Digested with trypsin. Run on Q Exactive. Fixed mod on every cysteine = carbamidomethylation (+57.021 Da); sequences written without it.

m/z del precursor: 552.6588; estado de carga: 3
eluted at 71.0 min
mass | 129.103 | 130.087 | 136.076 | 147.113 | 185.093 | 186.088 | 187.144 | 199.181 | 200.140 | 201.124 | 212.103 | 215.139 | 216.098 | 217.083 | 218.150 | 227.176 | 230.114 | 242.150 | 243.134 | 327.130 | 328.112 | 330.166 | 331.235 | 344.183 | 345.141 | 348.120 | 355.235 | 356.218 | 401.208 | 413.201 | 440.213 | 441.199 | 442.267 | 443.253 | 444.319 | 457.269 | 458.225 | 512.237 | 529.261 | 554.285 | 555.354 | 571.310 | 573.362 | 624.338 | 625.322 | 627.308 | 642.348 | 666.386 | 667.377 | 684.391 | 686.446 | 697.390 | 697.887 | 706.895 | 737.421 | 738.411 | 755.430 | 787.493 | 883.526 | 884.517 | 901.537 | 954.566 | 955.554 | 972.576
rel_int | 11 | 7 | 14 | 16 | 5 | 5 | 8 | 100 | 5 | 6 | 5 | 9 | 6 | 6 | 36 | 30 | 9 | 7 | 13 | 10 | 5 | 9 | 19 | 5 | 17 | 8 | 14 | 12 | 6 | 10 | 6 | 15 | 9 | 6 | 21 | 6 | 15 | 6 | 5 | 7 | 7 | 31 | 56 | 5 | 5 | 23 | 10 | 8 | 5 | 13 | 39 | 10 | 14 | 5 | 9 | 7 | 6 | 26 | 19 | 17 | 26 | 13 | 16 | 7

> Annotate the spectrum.
147.113: y1 +K; 218.150: y2 +A; 331.235: y3 +I; 444.319: y4 +L; 573.362: y5 +E; 686.446: y6 +L; 787.493: y7 +T; 901.537: y8 +N; 972.576: y9 +A; 227.176: b2 +LI; 355.235: b3 +Q; 571.310: b5 +TD; 684.391: b6 +L; 755.430: b7 +A; 129.103: y1-18; 130.087: y1-17; 200.140: y2-18; 201.124: y2-17; 555.354: y5-18; 883.526: y8-18; 884.517: y8-17; 442.267: y8-18^2; 954.566: y9-18; 955.554: y9-17; 554.285: b5-17; 666.386: b6-18; 737.421: b7-18; 738.411: b7-17; 199.181: a2; 186.088: AN internal; 187.144: TL-28 internal; 212.103: QT-18 internal; 215.139: TL internal; 216.098: NT internal; 217.083: TD internal; 230.114: QT internal; 242.150: IQ internal; 243.134: LE internal; 327.130: QTD-18 internal; 330.166: TDL internal; 344.183: TLE internal; 345.141: QTD internal; 356.218: LEL internal; 401.208: TDLA internal; 457.269: TLEL internal; 458.225: IQTD internal

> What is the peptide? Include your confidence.
LIQTDLANTLELIAK
Match confidence: confident

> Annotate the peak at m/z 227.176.
Peak m/z 227.176 -> b2: the first 2 residues (LI), charge 1+.

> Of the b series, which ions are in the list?
b2, b3, b5, b6 and b7.